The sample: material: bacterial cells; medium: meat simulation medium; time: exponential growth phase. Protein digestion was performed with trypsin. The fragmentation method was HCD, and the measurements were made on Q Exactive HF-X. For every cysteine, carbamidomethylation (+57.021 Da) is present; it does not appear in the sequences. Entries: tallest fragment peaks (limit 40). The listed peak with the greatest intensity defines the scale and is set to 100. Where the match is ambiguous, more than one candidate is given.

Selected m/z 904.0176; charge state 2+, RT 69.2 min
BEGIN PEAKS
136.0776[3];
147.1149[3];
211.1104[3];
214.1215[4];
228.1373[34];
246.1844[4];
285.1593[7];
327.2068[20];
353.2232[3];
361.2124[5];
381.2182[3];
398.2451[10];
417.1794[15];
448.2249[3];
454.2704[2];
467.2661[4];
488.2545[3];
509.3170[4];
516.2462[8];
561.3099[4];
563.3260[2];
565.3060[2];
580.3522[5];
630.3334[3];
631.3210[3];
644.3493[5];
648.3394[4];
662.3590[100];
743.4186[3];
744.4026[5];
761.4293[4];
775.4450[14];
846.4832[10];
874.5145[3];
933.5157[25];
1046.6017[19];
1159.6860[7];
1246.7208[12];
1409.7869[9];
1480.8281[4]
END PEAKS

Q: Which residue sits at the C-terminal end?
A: That is lysine (K).

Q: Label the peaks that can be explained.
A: y1 (147.1149) | y2 (246.1844) | y3 (361.2124) | y5 (565.3060) | y6 (662.3590) | y7 (775.4450) | y8 (846.4832) | y9 (933.5157) | y9++ (467.2661) | y10 (1046.6017) | y11 (1159.6860) | y11++ (580.3522) | y12 (1246.7208) | y13 (1409.7869) | y14 (1480.8281) | b2 (228.1373) | b3 (327.2068) | b4 (398.2451) | b5 (561.3099) | b6 (648.3394) | b7 (761.4293) | b8 (874.5145) | y6-H2O (644.3493) | b2-NH3 (211.1104) | b4-NH3 (381.2182) | b6-H2O (630.3334) | b6-NH3 (631.3210) | b7-H2O (743.4186) | b7-NH3 (744.4026) | internal-NV (214.1215) | internal-NVA (285.1593) | internal-PGFD (417.1794) | internal-NVAY (448.2249) | imm. Y (136.0776)

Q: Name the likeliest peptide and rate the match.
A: LNVAYSLLSAIPGFDVK (99%)

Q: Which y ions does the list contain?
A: y1, y2, y3, y5, y6, y7, y8, y9, y10, y11, y12, y13 and y14.

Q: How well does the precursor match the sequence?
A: The theoretical value, m/z 904.0036, yields a relative error of +15.4 ppm.